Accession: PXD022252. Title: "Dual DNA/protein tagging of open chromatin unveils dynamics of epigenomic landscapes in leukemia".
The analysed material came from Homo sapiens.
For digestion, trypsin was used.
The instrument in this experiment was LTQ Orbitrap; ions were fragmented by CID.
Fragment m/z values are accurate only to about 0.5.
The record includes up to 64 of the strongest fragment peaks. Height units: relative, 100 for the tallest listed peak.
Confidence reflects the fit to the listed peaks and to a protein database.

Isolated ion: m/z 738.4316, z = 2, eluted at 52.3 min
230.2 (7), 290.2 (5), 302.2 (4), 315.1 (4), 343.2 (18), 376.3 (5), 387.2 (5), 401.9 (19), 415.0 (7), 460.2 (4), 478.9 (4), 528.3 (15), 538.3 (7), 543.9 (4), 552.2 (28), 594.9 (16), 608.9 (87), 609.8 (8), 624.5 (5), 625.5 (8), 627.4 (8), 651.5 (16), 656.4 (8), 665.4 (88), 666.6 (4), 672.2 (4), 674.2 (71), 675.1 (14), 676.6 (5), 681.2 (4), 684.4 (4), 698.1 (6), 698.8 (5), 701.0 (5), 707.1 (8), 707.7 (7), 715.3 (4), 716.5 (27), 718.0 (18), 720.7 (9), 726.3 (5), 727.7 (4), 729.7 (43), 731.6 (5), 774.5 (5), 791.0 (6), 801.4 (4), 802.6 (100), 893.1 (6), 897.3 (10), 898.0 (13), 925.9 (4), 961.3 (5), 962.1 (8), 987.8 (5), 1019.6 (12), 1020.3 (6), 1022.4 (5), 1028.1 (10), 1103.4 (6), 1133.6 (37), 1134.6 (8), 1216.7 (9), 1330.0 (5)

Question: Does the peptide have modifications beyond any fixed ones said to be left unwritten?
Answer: Yes, a TMT 6/10/11-plex tag on the N-terminus.

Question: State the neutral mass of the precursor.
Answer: The calculation (m/z − 1.00728) × 2 returns 1474.849 Da.

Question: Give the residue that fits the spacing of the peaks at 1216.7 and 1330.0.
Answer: Delta = 113.3; match: leucine or isoleucine (L/I) (residue mass 113.1).

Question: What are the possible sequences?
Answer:
* [TMT6plex]-LPPHQPGFILQ: very likely

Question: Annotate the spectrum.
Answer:
674.2: y6
802.6: y7
1133.6: y10
343.2: b1
401.9: b5²⁺
552.2: b8²⁺
1216.7: b9
608.9: b9²⁺
1330.0: b10
665.4: b10²⁺
1019.6: y9-NH3
315.1: a1
774.5: a5
729.7: p-H2O²⁺
675.1: y6 isotope
1134.6: y10 isotope

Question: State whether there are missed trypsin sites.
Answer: No missed sites.